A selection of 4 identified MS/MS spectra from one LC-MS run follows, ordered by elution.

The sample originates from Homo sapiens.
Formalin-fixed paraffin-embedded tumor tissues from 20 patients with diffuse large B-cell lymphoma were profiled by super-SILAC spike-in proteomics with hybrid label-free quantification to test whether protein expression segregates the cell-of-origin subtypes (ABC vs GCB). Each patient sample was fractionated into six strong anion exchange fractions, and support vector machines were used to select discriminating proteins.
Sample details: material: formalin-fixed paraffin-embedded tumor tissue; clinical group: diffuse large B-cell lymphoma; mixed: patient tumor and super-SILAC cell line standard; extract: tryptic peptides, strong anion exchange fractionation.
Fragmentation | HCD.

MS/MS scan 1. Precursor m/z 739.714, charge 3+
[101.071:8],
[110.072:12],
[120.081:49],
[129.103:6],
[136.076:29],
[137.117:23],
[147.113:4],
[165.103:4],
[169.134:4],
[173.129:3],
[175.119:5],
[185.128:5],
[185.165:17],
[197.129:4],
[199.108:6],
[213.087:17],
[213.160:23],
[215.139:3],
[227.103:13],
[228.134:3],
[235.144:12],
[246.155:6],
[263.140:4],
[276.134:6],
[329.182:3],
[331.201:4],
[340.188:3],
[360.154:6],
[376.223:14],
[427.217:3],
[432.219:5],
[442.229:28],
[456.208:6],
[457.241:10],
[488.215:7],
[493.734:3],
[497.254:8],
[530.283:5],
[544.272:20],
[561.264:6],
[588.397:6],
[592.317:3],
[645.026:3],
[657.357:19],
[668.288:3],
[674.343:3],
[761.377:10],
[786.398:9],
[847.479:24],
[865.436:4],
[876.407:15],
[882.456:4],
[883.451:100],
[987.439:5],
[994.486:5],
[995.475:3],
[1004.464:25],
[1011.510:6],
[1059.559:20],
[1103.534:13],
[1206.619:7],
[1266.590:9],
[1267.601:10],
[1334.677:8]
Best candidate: (ac)-GLQNQRVLYVQDSLEGEAR (confidence 0.99)
Formula: C94H153N29O33
Fragment assignments:
136.076 → imm(Y)
1004.464 → y9
1059.559 → y18^2+
876.407 → y8
376.223 → int(VLY)
1103.534 → y10
1267.601 → y11 13C
761.377 → y7
1266.590 → y11
101.071 → imm(Q)
246.155 → y2
561.264 → y5
185.128 → a2
432.219 → y4
994.486 → y17-NH3^2+
987.439 → y9-NH3
175.119 → y1
674.343 → y6
493.734 → y9-H2O^2+

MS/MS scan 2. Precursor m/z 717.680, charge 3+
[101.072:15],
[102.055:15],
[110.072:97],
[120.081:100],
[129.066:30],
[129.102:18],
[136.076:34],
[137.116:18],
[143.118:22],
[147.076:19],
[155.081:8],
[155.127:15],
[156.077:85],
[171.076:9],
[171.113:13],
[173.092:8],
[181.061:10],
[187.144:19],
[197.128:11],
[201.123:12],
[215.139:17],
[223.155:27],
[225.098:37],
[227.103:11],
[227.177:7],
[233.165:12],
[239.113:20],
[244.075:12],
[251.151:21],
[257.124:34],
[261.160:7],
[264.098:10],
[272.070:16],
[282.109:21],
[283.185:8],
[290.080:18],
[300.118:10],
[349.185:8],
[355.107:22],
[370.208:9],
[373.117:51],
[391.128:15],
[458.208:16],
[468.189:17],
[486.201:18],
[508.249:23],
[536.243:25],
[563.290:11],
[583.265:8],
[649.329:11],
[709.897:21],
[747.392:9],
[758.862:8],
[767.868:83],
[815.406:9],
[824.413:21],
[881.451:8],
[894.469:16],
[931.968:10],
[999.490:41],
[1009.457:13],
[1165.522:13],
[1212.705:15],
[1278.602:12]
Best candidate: EC(cam)TLLPETAHPDAAFQLTH (confidence 0.90)
Formula: C94H143N25O31S
Fragment assignments:
120.081 → imm(F)
110.072 → imm(H)
156.077 → y1
767.868 → y14^2+
373.117 → b3-H2O
999.490 → y9
257.124 → y2
129.066 → y2^2+
536.243 → int(PETAH)
824.413 → y15^2+
239.113 → y2-H2O
187.144 → int(TL-CO)
486.201 → b4-H2O
290.080 → b2
215.139 → int(TL)
272.070 → b2-H2O
391.128 → b3
101.072 → imm(Q)
102.055 → a1
197.128 → int(TL-H2O)
227.103 → int(PE)
815.406 → y15-H2O^2+
370.208 → y3
758.862 → y14-H2O^2+
173.092 → int(TA)
155.081 → int(TA-H2O)
227.177 → int(LL)

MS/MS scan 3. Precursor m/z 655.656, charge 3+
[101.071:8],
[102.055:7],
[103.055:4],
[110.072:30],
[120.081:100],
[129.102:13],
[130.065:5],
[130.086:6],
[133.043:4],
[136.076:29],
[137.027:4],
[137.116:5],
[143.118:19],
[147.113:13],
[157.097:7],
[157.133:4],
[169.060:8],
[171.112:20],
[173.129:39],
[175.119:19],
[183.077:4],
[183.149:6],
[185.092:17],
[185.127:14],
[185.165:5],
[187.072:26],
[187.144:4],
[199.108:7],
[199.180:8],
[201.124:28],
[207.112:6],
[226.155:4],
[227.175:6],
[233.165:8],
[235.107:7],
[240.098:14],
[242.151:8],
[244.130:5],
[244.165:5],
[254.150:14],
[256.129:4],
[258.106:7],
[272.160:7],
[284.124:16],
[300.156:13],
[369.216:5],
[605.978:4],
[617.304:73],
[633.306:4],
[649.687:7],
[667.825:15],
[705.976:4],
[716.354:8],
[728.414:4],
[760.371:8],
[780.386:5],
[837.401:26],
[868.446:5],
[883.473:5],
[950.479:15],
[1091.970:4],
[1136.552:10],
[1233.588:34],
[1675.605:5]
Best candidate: EGIFSPTPGELGFSSFHR (confidence 0.99)
Formula: C90H129N23O27
Fragment assignments:
120.081 → imm(F)
617.304 → y11^2+
1233.588 → y11
110.072 → imm(H)
837.401 → y7
187.072 → b2
171.112 → int(GI)
143.118 → int(GI-CO)
175.119 → y1
185.092 → int(SP)
284.124 → int(PGE)
950.479 → y8
667.825 → y12^2+
300.156 → b3
1136.552 → y10
169.060 → b2-H2O
716.354 → y13^2+
199.108 → int(PT)
235.107 → int(FS)
102.055 → a1
272.160 → a3
157.097 → int(SP-CO)
207.112 → int(FS-CO)
780.386 → y6
633.306 → y5
256.129 → int(TPG)

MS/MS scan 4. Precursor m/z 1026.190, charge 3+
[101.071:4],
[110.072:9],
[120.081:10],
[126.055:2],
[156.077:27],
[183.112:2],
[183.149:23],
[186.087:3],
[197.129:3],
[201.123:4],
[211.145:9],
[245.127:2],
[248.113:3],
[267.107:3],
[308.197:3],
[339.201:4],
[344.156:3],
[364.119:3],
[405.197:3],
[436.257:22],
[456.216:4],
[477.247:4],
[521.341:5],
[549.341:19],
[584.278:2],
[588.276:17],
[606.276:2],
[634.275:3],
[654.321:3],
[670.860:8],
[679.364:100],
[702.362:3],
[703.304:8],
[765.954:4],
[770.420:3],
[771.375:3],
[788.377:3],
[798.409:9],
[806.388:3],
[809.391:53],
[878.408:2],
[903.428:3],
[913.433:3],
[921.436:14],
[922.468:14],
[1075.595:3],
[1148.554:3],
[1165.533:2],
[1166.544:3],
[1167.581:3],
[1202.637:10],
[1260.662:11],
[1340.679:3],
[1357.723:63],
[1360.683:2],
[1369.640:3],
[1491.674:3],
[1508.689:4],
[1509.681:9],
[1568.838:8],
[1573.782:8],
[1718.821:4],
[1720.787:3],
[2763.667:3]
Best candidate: LSSSFGNLDPFGTGQPLPPLQIPQQTAQH via the M+1 peak (confidence 0.85) or LSSSFGNLDPFGTGQ(deam)PLPPLQIPQQTAQH (confidence 0.05)
The 1 Da shift has two readings: isotope or deamidation.
Formula: C138H211N37O43
Fragment assignments for the first candidate:
679.364 → y12^2+
1357.723 → y12
809.391 → y7
156.077 → y1
183.149 → int(PL-CO)
436.257 → int(QPLP)
549.341 → int(PPLQI)
588.276 → int(PFGTGQ)
921.436 → b9
922.468 → y8
1260.662 → y11
120.081 → imm(F)
1509.681 → b15 13C
110.072 → imm(H)
211.145 → int(PL)
670.860 → y12-NH3^2+
1718.821 → b17
339.201 → int(QPL)
101.071 → imm(Q)
201.123 → b2
1508.689 → b15
456.216 → y4
654.321 → int(PQQTAQ)
405.197 → y7^2+
1166.544 → b11 13C
308.197 → int(PLP)
1491.674 → b15-NH3
1340.679 → y12-NH3
903.428 → b9-H2O
267.107 → y2-NH3
344.156 → int(GTGQ)
186.087 → int(GQ)
245.127 → int(PF)
584.278 → y5
183.112 → b2-H2O
1165.533 → b11